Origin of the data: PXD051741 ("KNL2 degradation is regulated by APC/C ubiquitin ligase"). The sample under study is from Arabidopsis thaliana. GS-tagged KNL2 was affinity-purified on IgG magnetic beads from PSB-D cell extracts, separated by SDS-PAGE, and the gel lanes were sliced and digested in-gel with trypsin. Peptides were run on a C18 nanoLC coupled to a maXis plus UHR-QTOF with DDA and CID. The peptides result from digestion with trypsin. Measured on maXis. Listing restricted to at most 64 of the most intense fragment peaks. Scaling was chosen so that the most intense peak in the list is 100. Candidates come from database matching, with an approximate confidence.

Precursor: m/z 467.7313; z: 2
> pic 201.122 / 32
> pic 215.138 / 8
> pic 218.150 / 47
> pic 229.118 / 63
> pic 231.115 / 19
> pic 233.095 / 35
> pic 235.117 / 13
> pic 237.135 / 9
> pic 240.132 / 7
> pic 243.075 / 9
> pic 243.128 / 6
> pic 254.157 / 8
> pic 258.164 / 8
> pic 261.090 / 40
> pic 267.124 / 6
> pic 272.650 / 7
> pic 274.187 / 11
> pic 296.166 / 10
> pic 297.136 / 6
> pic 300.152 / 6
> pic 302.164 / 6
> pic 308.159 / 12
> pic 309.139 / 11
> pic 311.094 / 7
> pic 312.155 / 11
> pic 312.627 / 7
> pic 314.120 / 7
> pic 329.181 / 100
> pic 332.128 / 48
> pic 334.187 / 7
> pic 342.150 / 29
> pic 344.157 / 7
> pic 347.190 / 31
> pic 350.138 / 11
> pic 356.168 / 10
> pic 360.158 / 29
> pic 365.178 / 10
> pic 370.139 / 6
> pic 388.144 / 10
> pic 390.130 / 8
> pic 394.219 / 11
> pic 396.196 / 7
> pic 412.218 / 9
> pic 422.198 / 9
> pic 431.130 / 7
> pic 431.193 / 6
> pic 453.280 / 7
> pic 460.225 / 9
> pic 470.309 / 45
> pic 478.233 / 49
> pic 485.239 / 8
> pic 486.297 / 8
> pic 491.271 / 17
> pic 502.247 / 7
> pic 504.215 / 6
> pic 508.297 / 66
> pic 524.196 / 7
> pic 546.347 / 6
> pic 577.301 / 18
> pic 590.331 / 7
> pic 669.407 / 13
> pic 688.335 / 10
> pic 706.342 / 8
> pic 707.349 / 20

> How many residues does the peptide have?
8 residues long.

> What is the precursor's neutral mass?
933.448 Da; that is (m/z − 1.00728) times 2.

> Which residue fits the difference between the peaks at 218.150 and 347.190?
Between the peaks lies a gap of 129.040, matching glutamate (E), for which the residue mass is 129.043.

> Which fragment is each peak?
y2 +AK 218.150, y3 +E 347.190, y4 +M 478.233, y5 +V 577.301, y6 +E 706.342, b2 +DI 229.118, y3-H2O 329.181, y4-H2O 460.225, y6-H2O 688.335, a2 201.122, MEA internal 332.128, EVM-H2O internal 342.150, EVM internal 360.158, VMEA internal 431.193

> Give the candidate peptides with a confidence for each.
DIEVMEAK
P(correct): 0.99

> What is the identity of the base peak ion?
m/z 329.181 is labelled y3-H2O, which refers to the last 3 residues (EAK), charge 1+ after loss of water.

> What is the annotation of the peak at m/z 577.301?
m/z 577.301 corresponds to y5, i.e. the last 5 residues (VMEAK), charge 1+.